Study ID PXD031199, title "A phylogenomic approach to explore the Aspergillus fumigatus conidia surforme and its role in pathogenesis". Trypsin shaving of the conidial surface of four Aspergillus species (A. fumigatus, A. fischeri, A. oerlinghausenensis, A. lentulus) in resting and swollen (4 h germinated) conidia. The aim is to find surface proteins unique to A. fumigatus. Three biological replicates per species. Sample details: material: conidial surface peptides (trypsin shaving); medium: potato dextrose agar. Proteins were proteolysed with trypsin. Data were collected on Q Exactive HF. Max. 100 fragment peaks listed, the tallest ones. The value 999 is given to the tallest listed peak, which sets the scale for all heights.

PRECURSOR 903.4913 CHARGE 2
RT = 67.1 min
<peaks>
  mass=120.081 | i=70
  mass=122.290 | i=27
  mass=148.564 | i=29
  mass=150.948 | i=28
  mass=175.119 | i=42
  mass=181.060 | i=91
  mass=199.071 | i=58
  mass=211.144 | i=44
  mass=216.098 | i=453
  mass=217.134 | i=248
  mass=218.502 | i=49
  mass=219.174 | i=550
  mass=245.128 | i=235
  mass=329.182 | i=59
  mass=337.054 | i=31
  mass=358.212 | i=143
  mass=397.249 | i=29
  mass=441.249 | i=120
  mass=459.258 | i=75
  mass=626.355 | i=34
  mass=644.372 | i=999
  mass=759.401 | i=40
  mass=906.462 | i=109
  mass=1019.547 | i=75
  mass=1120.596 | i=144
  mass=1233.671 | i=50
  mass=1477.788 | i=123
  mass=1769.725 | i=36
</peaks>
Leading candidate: SQLPFLTIFDPASLTR
Confidence: confident
Monoisotopic mass: 1804.9723 Da
Precursor mass error: -2.4 ppm
Matched intensity: 75%
Cleavages seen: 9 of 15
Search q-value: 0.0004
Observed mass: 1804.968 Da
Ions assigned: imm F (120.081), y(1)+ (175.119), b(2)-NH3+ (199.071), internal-LP (211.144), b(2)+ (216.098), internal-PF-CO (217.134), internal-PF (245.128), b(3)+ (329.182), internal-LPF (358.212), y(4)-NH3+ (459.258), y(6)-H2O+ (626.355), y(6)+ (644.372), y(7)+ (759.401), y(8)+ (906.462), y(9)+ (1019.547), y(10)+ (1120.596), y(11)+ (1233.671), y(13)+ (1477.788)